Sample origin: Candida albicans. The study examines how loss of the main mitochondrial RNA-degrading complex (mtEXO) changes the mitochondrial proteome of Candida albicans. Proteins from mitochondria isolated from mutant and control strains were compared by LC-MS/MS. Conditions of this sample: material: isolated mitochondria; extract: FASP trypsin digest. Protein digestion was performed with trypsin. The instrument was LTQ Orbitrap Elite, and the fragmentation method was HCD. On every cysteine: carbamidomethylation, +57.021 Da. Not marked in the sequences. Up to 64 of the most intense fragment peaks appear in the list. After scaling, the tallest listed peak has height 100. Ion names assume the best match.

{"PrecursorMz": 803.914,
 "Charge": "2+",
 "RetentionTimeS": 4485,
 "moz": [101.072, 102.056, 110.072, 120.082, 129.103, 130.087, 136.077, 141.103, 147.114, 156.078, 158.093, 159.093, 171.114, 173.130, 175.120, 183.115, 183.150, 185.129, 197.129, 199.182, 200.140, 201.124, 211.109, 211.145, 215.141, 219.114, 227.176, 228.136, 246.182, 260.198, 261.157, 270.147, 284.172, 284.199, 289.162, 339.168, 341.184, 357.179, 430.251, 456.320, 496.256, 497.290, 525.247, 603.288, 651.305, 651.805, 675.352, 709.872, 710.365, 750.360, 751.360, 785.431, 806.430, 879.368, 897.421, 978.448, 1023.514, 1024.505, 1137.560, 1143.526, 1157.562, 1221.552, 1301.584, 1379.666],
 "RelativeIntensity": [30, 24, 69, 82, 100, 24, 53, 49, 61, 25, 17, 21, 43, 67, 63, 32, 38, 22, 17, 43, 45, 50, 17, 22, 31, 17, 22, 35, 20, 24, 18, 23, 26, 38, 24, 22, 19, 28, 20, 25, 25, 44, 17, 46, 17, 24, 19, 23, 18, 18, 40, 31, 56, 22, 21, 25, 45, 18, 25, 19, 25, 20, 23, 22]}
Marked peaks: y1 +K 147.114, y2 +H 284.172, y4 +PD 496.256, y9 1023.514, y10 +N 1137.560, b2 +QV 228.136, b3 +E 357.179, y1-H2O 129.103, y1-NH3 130.087, b2-NH3 211.109, b3-H2O 339.168, a1 101.072, a2 200.140, immonium E 102.056, immonium H 110.072
First choice: QVEINPLSETPDHK
P(correct): 0.99
Mods: none
Formula: C69H111N19O25
Calculated mass: 1605.7999 Da
Matched intensity: 28%
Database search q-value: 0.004
Species: Candida albicans
Measured neutral mass: 1605.813 Da
Peptide ends: one end was not made by the enzyme